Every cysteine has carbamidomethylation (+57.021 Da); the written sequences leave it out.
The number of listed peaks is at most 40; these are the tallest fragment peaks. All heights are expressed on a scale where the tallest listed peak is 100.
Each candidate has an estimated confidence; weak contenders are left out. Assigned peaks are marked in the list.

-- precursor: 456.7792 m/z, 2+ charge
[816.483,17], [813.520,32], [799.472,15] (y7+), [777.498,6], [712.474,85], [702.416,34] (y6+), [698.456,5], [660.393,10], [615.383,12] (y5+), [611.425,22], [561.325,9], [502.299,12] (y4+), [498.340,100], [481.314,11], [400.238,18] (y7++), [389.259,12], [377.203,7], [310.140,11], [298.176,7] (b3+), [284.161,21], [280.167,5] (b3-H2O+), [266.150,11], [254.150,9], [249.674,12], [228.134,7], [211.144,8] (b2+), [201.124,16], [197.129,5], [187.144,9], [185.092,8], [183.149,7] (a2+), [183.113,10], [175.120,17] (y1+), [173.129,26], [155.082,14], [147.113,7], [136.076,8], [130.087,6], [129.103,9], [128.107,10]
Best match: LPSLLVDR, probability 99%
Chemical formula: C41H73N11O12 | Error: -0.2 ppm | Explained intensity: 21%

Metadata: The biological material was derived from Moorella thermoacetica ATCC 39073. The sample: strain: ATCC 39073. Cleavage enzyme: trypsin. Spectra were acquired by HCD fragmentation; the instrument was Orbitrap Fusion Lumos.